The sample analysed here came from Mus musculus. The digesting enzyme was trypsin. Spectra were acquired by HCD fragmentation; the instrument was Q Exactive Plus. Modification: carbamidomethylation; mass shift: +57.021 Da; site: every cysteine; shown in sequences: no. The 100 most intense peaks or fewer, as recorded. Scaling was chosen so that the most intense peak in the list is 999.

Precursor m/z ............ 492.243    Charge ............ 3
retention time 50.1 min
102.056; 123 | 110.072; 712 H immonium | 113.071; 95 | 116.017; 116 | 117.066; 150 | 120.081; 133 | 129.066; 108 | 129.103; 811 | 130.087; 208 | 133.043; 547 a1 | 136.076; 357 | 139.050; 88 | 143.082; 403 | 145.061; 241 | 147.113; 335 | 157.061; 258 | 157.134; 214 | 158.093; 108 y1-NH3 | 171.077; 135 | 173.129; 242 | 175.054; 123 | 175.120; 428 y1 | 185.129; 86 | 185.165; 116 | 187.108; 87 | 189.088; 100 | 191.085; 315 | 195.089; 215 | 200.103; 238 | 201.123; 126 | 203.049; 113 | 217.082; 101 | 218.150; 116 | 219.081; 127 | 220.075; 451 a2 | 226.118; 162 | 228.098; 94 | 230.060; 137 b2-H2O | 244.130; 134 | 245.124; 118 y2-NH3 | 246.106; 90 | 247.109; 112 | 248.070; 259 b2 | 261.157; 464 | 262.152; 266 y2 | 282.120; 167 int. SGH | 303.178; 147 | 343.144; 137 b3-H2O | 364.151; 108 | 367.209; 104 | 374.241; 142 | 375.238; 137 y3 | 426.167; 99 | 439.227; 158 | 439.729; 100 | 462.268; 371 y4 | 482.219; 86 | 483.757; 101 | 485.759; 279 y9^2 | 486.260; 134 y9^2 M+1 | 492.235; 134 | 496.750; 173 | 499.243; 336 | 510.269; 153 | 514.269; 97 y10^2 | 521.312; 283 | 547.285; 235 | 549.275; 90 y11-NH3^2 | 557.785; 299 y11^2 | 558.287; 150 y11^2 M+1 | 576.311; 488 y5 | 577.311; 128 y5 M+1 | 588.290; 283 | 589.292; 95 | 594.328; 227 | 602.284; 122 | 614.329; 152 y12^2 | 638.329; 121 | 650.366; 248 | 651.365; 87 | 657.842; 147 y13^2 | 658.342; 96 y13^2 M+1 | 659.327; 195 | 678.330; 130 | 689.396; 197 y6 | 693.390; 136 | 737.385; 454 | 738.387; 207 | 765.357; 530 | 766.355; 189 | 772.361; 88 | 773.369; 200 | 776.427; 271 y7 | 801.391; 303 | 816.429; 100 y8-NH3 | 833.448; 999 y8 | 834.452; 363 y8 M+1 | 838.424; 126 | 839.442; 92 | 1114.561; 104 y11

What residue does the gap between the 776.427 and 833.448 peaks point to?
It works out to 57.021, which fits glycine (G) (residue mass 57.021).

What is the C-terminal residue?
Arginine (R).

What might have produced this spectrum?
CSISGHGSLNSISR
Confidence in the match: 0.99
Next best: n/a